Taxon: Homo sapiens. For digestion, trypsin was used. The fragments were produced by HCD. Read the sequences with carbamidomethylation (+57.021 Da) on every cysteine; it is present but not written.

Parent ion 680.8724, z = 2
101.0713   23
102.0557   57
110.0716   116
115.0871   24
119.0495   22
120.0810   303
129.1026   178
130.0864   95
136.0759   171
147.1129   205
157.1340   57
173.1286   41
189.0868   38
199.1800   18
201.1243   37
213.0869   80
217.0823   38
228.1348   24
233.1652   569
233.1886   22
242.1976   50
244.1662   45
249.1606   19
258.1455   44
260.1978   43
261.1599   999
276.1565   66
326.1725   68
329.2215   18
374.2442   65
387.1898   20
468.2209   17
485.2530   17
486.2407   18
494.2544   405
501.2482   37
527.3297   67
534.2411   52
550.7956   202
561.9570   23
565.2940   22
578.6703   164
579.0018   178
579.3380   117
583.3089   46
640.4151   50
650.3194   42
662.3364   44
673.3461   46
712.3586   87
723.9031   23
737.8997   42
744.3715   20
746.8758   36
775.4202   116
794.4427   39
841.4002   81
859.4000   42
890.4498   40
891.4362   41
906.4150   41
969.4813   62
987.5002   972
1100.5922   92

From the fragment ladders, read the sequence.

The uncharged mass of the precursor at m/z 680.8724 (2+) is 1359.730 Da.

Reading from the C-terminal end, the y series starts at water plus a proton (19.018):
y1 147.1129: +128.0951 = K
y2 276.1565: +129.0436 = E
y4 534.2411: +258.0846 = a gap consistent with E + E
y5 662.3364: +128.0953 = K
y6 775.4202: +113.0838 = L/I
y7 890.4498: +115.0296 = D
y8 987.5002: +97.0504 = P
y9 1100.5922: +113.0920 = L/I
Interval from the last y ion to the full peptide (MH+): 260.15 = possibly F + L/I (order not shown)

Reading from the N-terminal end, the b series starts at a proton (1.007):
b2 261.1599: +260.1526 = possibly F + L/I (order not shown)
b3 374.2442: +113.0843 = L/I

Reading, N- to C-terminus: <gap 260.1526>LPDLK<gap 258.0846>EK (unresolved stretches are given as masses). L stands for leucine or isoleucine, which have the same mass.

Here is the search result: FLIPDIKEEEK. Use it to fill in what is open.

260.1526 = FL (calculated 260.152)
258.0846 = EE (calculated 258.085)
The peptide's calculated mass is 1359.729 Da.

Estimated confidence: 99%
Annotated peaks: 147.1129 -> y1, 276.1565 -> y2, 534.2411 -> y4, 662.3364 -> y5, 775.4202 -> y6, 890.4498 -> y7, 987.5002 -> y8, 494.2544 -> y8^2, 1100.5922 -> y9, 550.7956 -> y9^2, 261.1599 -> b2, 374.2442 -> b3, 129.1026 -> y1-H2O, 130.0864 -> y1-NH3, 258.1455 -> y2-H2O, 387.1898 -> y3-H2O, 969.4813 -> y8-H2O, 485.2530 -> y8-H2O^2, 233.1652 -> a2, 213.0869 -> internal-PD, 326.1725 -> internal-IPD, 583.3089 -> internal-PDIKE, 102.0557 -> E immonium, 120.0810 -> F immonium